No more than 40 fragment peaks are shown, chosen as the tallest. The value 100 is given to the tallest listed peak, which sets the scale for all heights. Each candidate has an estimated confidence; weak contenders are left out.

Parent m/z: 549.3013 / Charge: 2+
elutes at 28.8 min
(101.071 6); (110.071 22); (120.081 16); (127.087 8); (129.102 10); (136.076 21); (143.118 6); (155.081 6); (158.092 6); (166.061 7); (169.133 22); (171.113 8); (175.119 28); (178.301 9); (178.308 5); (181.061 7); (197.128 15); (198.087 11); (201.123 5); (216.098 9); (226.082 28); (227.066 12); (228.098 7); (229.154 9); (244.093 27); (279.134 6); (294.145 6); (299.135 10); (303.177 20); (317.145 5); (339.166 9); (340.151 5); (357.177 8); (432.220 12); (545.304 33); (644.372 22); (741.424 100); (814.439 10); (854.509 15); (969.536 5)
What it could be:
  QDLPVIEGAR	99%
Modified residues: none
Molecular formula: C47H80N14O16
Calculated monoisotopic mass: 1096.5877 Da
Mass error: +0.3 ppm
Matched intensity: 66%
Backbone bonds with an ion: 8 of 9
Protein match: Uncharacterized protein (O3P69_015509, A0AAW0T7G6)
Species: Scylla paramamosain
Identified fragments:
101.071 a1
158.092 y1-NH3
169.133 int PV-CO
175.119 y1
197.128 int PV
216.098 a2
226.082 b2-H2O
227.066 b2-NH3
244.093 b2
303.177 y3
339.166 b3-H2O
340.151 b3-NH3
357.177 b3
432.220 y4
545.304 y5
644.372 y6
741.424 y7
854.509 y8
969.536 y9

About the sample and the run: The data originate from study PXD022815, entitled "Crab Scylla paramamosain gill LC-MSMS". Organism: Scylla paramamosain. Proteolysis was carried out with trypsin. Fragmentation was carried out by HCD, with Orbitrap Fusion Lumos as the instrument.